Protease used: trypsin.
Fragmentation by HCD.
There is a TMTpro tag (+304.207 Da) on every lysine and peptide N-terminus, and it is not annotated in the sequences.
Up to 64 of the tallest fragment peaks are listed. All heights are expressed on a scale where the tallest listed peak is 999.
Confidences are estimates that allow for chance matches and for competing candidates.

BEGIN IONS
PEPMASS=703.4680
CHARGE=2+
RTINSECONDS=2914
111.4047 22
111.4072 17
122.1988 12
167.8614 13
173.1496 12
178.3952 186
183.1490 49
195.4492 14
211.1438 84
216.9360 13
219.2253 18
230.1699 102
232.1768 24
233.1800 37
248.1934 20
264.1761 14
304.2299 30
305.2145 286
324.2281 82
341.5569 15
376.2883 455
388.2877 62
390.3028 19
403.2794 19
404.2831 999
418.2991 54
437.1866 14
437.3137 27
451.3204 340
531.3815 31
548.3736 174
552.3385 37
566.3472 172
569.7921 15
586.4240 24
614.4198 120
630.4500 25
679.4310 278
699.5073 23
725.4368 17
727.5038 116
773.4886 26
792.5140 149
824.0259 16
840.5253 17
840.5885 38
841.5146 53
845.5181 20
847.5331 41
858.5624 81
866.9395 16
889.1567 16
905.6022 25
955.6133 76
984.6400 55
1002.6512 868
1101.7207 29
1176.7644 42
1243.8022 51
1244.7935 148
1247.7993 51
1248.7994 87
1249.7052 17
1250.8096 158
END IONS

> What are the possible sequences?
{"VPLIIDK": 0.99}

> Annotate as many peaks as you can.
183.1490 int. PL-CO
211.1438 int. PL
305.2145 whole tag
324.2281 int. PLI
376.2883 a1
404.2831 b1
437.3137 int. PLII
451.3204 y1
552.3385 int. PLIID
566.3472 y2
586.4240 a3
614.4198 b3
679.4310 y3
699.5073 a4
727.5038 b4
792.5140 y4
840.5885 b5
905.6022 y5
955.6133 b6
984.6400 y6-H2O
1002.6512 y6